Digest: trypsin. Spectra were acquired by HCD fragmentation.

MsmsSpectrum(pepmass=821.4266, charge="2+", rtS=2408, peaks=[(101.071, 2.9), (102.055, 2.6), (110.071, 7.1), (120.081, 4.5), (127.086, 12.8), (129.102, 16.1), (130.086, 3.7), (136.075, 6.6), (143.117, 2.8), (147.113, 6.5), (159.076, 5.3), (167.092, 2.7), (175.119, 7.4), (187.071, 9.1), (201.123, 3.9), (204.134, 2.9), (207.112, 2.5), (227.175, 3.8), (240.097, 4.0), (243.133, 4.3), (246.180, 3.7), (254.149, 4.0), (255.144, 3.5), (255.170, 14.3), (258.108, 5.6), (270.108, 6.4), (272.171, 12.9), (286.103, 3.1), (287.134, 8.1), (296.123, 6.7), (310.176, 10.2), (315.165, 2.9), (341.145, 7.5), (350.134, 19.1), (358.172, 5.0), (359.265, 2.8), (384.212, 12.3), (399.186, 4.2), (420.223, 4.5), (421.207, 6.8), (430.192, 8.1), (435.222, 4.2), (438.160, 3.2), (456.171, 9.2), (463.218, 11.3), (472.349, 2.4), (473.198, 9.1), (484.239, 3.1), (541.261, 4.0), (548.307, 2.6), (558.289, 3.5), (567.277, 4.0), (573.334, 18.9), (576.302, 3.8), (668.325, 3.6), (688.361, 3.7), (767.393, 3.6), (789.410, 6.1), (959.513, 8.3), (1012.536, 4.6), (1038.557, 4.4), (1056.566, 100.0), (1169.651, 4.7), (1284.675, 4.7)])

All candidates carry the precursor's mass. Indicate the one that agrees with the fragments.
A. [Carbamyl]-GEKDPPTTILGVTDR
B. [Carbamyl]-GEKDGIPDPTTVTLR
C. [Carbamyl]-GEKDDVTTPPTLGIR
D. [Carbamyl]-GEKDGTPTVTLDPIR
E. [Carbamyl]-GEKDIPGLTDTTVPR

Select E ([Carbamyl]-GEKDIPGLTDTTVPR). Matched b and y ions: 5 for A, 5 for B, 5 for C, 5 for D and 11 for E.

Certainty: near certain, 98%
Assignments: {"y10": 1056.566, "y5": 573.334, "y2": 272.171, "b4-NH3": 456.171, "b4": 473.198, "y9": 959.513, "b3-NH3": 341.145, "y1": 175.119, "y7": 789.410, "b3": 358.172, "y12": 1284.675, "y11": 1169.651, "y10-H2O": 1038.557, "internal TV": 201.123, "y6": 688.361, "y2-NH3": 255.144, "internal PGLTD": 484.239, "immonium E": 102.055}